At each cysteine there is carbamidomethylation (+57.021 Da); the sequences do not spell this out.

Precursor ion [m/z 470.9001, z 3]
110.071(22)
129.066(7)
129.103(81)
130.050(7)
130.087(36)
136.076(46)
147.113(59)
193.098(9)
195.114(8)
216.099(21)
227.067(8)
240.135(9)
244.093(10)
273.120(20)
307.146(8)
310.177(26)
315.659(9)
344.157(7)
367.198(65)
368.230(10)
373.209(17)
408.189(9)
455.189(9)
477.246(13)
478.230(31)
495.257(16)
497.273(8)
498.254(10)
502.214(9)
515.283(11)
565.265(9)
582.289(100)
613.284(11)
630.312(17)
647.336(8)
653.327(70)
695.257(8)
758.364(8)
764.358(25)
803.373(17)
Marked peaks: 147.113 [y1 +K] | 310.177 [y2 +Y] | 367.198 [y3 +G] | 495.257 [y4 +Q] | 582.289 [y5 +S] | 653.327 [y6 +A] | 129.103 [b2^2 +KK] | 515.283 [b4 +EE] | 630.312 [b5 +D] | 315.659 [b5^2] | 758.364 [b6 +Q] | 130.087 [y1-NH3] | 477.246 [y4-H2O] | 478.230 [y4-NH3] | 565.265 [y5-NH3] | 764.358 [y7-NH3] | 368.230 [b3-H2O] | 497.273 [b4-H2O] | 498.254 [b4-NH3] | 613.284 [b5-NH3] | 307.146 [b5-NH3^2] | 216.099 [SQ internal] | 244.093 [DQ internal] | 273.120 [SQG internal] | 344.157 [ASQG internal] | 502.214 [KEED internal] | 136.076 [Imm-Y]
Putative peptide: KKEEDQASQGYK - very strong, 99%
Theoretical neutral mass: 1409.6787 Da | Matched intensity: 84% | Bonds covered: 9 of 11 | Measured neutral mass: 1409.678 Da | Order taken from the database: none

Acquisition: The sample analysed here came from Homo sapiens. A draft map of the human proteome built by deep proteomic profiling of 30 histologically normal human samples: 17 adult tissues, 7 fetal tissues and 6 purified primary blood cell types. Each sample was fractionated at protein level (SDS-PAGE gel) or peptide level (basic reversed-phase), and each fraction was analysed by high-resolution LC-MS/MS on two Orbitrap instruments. Conditions of this sample: clinical group: histologically normal; time: adult; material: frontal cortex; extract: SDS-PAGE gel protein fractionation; method: gel fractionation, LTQ Orbitrap Elite; fraction: 04. The digest was prepared with trypsin. Frag. method: HCD.